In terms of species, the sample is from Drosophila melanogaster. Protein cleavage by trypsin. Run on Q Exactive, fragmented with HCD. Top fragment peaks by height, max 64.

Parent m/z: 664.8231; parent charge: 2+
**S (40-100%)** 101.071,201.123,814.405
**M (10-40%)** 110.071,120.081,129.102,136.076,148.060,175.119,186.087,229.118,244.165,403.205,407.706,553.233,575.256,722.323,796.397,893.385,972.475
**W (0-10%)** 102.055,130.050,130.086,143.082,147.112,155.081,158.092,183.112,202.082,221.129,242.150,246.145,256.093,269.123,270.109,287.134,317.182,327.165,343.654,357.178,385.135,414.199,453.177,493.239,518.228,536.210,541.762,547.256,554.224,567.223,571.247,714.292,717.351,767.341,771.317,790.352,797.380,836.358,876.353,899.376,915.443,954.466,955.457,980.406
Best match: DLQGTPGSNNTPK
Chance of being right: 99%
Runners-up: none
Mods: none; Chemical formula: C54H89N17O22; Precursor error: -3.9 ppm; Intensity explained: 57%; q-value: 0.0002; Source protein: RE52507p (Incenp, Q8IGP7); Position in protein: 494-506; Species: Drosophila melanogaster
Assignments:
147.112 → y1
244.165 → y2
717.351 → y7
814.405 → y8
407.706 → y8^2
915.443 → y9
972.475 → y10
229.118 → b2
357.178 → b3
414.199 → b4
129.102 → y1-H2O
130.086 → y1-NH3
796.397 → y8-H2O
797.380 → y8-NH3
954.466 → y10-H2O
541.762 → y11-H2O^2
201.123 → a2
155.081 → int. PG
158.092 → int. QG-CO
186.087 → int. QG
202.082 → int. SN
242.150 → int. LQ
269.123 → int. QGT-H2O
287.134 → int. QGT
571.247 → int. PGSNNT
101.071 → imm Q